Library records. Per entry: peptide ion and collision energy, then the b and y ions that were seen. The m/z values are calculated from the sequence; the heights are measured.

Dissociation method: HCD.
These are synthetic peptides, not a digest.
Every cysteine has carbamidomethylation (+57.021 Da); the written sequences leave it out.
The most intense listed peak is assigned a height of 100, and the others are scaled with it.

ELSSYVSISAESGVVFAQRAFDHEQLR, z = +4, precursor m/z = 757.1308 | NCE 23
-----
• 175.119 -> I=1 <y1>
• 243.134 -> I=27 <b2>
• 330.166 -> I=5 <b3>
• 341.685 -> I=3 <y5^2>
• 417.198 -> I=3 <b4>
• 539.615 -> I=3 <y13^3>
• 580.261 -> I=7 <b5>
• 586.302 -> I=3 <y9^2>
• 591.645 -> I=1 <y15^3>
• 620.655 -> I=5 <y16^3>
• 650.331 -> I=4 <y10^2>
• 663.669 -> I=7 <y17^3>
• 679.330 -> I=7 <b6>
• 682.363 -> I=8 <y5>
• 685.850 -> I=7 <y11^2>
• 687.348 -> I=16 <y18^3>
• 716.359 -> I=57 <y19^3>
• 754.054 -> I=31 <y20^3>
• 759.384 -> I=19 <y12^2>
• 766.362 -> I=3 <b7>
• 783.065 -> I=100 <y21^3>
• 808.918 -> I=20 <y13^2>
• 816.087 -> I=76 <y22^3>
• 858.452 -> I=7 <y14^2>
• 870.442 -> I=18 <y23^3>
• 879.446 -> I=1 <b8>
• 886.963 -> I=23 <y15^2>
• 899.452 -> I=8 <y24^3>
• 928.463 -> I=23 <y25^3>
• 930.479 -> I=30 <y16^2>
• 966.478 -> I=1 <b9>
• 995.000 -> I=22 <y17^2>
• 1030.519 -> I=19 <y18^2>
• 1074.035 -> I=50 <y19^2>
• 1130.577 -> I=8 <y20^2>
• 1174.093 -> I=20 <y21^2>
• 1223.627 -> I=3 <y22^2>
-----

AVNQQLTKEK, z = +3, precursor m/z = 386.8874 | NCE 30
-----
• 147.113 -> I=25 <y1>
• 171.113 -> I=49 <b2>
• 276.155 -> I=25 <y2>
• 309.695 -> I=7 <y5^2>
• 404.250 -> I=22 <y3>
• 413.214 -> I=6 <b4>
• 494.775 -> I=100 <y8^2>
• 505.298 -> I=58 <y4>
• 544.309 -> I=14 <y9^2>
• 618.382 -> I=44 <y5>
• 746.441 -> I=54 <y6>
• 874.499 -> I=11 <y7>
• 988.542 -> I=8 <y8>
-----

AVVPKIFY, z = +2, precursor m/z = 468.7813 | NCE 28
-----
• 171.113 -> I=82 <b2>
• 182.081 -> I=11 <y1>
• 270.181 -> I=15 <b3>
• 329.150 -> I=5 <y2>
• 334.194 -> I=18 <y5^2>
• 383.729 -> I=10 <y6^2>
• 442.234 -> I=3 <y3>
• 570.329 -> I=8 <y4>
• 608.413 -> I=3 <b6>
• 667.381 -> I=100 <y5>
• 755.481 -> I=4 <b7>
• 766.450 -> I=39 <y6>
-----

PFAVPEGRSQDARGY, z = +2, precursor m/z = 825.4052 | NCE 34
-----
• 239.103 -> I=2 <y2>
• 245.128 -> I=43 <b2>
• 316.166 -> I=100 <b3>
• 395.204 -> I=3 <y3>
• 415.234 -> I=13 <b4>
• 466.241 -> I=97 <y4>
• 505.244 -> I=12 <y9^2>
• 581.268 -> I=2 <y5>
• 618.292 -> I=10 <y11^2>
• 667.826 -> I=3 <y12^2>
• 703.345 -> I=3 <y13^2>
• 706.357 -> I=7 <b13^2>
• 709.326 -> I=1 <y6>
• 734.868 -> I=2 <b14^2>
• 776.879 -> I=3 <y14^2>
• 796.358 -> I=4 <y7>
• 854.452 -> I=2 <b8>
• 1009.481 -> I=2 <y9>
• 1184.569 -> I=34 <b11>
• 1235.576 -> I=6 <y11>
-----

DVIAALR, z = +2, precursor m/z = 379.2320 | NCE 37
-----
• 175.119 -> I=82 <y1>
• 215.103 -> I=20 <b2>
• 288.203 -> I=10 <y2>
• 359.240 -> I=22 <y3>
• 430.277 -> I=98 <y4>
• 543.361 -> I=100 <y5>
-----

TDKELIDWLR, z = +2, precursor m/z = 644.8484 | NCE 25
-----
• 175.119 -> I=10 <y1>
• 217.082 -> I=6 <b2>
• 288.203 -> I=5 <y2>
• 345.177 -> I=17 <b3>
• 474.219 -> I=37 <b4>
• 474.282 -> I=36 <y3>
• 536.811 -> I=100 <y8^2>
• 587.304 -> I=25 <b5>
• 589.309 -> I=40 <y4>
• 594.325 -> I=17 <y9^2>
• 700.388 -> I=16 <b6>
• 702.393 -> I=47 <y5>
• 815.415 -> I=9 <b7>
• 815.477 -> I=48 <y6>
• 944.520 -> I=49 <y7>
• 1001.494 -> I=2 <b8>
• 1072.615 -> I=7 <y8>
• 1114.578 -> I=3 <b9>
-----

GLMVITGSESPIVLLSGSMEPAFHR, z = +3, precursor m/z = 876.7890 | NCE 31
-----
• 171.113 -> I=16 <b2>
• 175.119 -> I=14 <y1>
• 302.153 -> I=100 <b3>
• 312.178 -> I=12 <y2>
• 401.222 -> I=49 <b4>
• 459.246 -> I=6 <y3>
• 627.336 -> I=56 <y5>
• 756.379 -> I=14 <y6>
• 827.443 -> I=13 <y15^2>
• 870.959 -> I=5 <y16^2>
• 887.419 -> I=13 <y7>
• 974.451 -> I=12 <y8>
• 978.996 -> I=5 <y18^2>
• 1007.507 -> I=8 <y19^2>
• 1031.473 -> I=56 <y9>
• 1058.031 -> I=14 <y20^2>
• 1114.573 -> I=9 <y21^2>
• 1118.505 -> I=93 <y10>
• 1231.589 -> I=68 <y11>
• 1344.673 -> I=59 <y12>
• 1443.741 -> I=26 <y13>
• 1556.825 -> I=5 <y14>
• 1653.878 -> I=24 <y15>
• 1654.908 -> I=18 <b17>
• 1740.910 -> I=4 <y16>
• 1741.940 -> I=6 <b18>
-----